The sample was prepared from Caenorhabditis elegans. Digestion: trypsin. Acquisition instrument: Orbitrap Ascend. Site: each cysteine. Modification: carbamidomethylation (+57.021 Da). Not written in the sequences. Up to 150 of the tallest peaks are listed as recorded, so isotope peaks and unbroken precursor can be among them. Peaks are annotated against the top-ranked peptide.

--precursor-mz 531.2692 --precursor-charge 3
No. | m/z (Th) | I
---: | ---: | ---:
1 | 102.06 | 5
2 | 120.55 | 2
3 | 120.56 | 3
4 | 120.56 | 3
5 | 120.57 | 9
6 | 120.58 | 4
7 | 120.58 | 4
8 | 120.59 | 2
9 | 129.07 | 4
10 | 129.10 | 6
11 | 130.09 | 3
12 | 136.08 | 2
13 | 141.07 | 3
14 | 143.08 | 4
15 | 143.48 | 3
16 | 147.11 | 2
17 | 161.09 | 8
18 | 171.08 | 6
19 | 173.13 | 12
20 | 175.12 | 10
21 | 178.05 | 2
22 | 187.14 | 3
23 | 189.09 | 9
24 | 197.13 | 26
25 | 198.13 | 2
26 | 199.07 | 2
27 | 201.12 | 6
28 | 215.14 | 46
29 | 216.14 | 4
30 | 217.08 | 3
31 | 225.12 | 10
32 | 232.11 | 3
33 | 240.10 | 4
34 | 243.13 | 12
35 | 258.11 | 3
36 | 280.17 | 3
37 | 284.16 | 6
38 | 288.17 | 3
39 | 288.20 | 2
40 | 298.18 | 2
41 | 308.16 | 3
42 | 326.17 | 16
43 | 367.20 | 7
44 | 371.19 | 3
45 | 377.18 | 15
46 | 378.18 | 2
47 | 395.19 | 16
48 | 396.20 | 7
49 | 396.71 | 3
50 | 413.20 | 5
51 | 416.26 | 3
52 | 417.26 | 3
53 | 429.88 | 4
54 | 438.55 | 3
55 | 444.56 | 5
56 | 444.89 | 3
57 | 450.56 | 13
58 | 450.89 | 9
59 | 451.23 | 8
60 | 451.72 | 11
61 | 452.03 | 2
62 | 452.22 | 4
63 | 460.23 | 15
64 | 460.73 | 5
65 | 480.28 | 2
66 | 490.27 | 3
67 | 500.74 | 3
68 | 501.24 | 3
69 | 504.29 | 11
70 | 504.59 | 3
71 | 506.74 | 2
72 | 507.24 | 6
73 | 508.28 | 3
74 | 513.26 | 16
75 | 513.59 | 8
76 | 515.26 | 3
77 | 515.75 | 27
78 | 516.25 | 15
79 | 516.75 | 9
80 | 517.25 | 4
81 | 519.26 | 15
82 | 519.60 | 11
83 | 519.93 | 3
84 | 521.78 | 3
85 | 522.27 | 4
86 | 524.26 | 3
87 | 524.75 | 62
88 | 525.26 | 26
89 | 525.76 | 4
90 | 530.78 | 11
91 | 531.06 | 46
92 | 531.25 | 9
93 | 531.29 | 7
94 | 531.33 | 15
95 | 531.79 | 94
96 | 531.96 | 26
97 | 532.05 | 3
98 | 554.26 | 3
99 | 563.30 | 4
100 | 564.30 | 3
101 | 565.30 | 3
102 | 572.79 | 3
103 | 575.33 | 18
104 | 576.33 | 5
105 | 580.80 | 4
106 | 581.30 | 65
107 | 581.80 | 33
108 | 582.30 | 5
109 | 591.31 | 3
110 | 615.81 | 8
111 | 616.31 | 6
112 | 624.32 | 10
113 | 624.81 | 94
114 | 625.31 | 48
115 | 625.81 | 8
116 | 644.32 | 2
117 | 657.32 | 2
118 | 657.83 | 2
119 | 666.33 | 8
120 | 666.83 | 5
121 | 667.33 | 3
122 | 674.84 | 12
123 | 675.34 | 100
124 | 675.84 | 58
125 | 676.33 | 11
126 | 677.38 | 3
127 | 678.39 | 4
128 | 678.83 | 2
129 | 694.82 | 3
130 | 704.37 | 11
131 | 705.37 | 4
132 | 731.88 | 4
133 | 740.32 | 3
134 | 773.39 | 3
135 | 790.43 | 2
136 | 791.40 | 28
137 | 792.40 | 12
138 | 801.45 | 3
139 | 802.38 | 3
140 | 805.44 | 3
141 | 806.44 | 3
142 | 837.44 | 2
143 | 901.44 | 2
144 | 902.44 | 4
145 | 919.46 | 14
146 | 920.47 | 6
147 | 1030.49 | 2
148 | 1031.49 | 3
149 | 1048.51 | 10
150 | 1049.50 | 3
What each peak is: y(1) 147.11, y(3) 417.26, y(4) 504.29, y(5) 575.33, y(5)²⁺ 288.17, y(6) 704.37, y(7) 791.40, y(7)²⁺ 396.20, y(8) 919.46, y(8)²⁺ 460.23, y(9) 1048.51, y(9)²⁺ 524.75, y(10)²⁺ 581.30, y(11)²⁺ 624.81, y(12)²⁺ 675.34, y(12)³⁺ 450.56, y(13)²⁺ 731.88, b(2) 243.13, y(1)-H2O 129.10, y(1)-NH3 130.09, y(7)-H2O 773.39, y(8)-H2O 901.44, y(8)-NH3 902.44, y(8)-NH3²⁺ 451.72, y(9)-H2O 1030.49, y(9)-NH3 1031.49, y(9)-H2O²⁺ 515.75, y(10)-NH3²⁺ 572.79, y(11)-H2O²⁺ 615.81, y(12)-H2O²⁺ 666.33, b(2)-H2O 225.12, b(3)-H2O 326.17, b(4)-H2O 413.20, a(1) 102.06, a(2) 215.14, int(TS-CO) 161.09, int(TS-H2O) 171.08, int(SL-CO) 173.13, int(TS) 189.09, int(SE-H2O) 199.07, int(SL) 201.12, int(SE) 217.08, int(Q[+0.9840]Q) 258.11, int(LQ[+0.9840]Q) 371.19, a(2) iso1 216.14, y(7)²⁺ iso1 396.71, y(12)³⁺ iso1 450.89, y(12)³⁺ iso2 451.23, y(8)-NH3²⁺ iso1 452.22, y(8)²⁺ iso1 460.73, y(9)-H2O²⁺ iso1 516.25, y(9)-H2O²⁺ iso2 516.75, y(9)-H2O²⁺ iso3 517.25, y(9)²⁺ iso1 525.26, y(9)²⁺ iso2 525.76, y(5) iso1 576.33, y(10)²⁺ iso1 581.80, y(10)²⁺ iso2 582.30, y(11)-H2O²⁺ iso1 616.31, y(11)²⁺ iso1 625.31, y(11)²⁺ iso2 625.81, y(12)-H2O²⁺ iso1 666.83, y(12)-H2O²⁺ iso2 667.33, y(12)²⁺ iso1 675.84, y(12)²⁺ iso2 676.33, y(6) iso1 705.37, y(7) iso1 792.40, y(8) iso1 920.47, y(9) iso1 1049.50
Match: ELTSLQ[+0.9840]QSEASNRK
Estimated probability: 0.99
PTMs: deamidation on Q6
Molecular formula: C64H110N20O27
Matched intensity: 64%
Bonds covered: 12 of 13
Protein match: Mitotic chromosome and X-chromosome-associated protein mix-1 (mix-1, Q09591)
Observed mass: 1590.786 Da
Residues the ladder does not order: N12-R13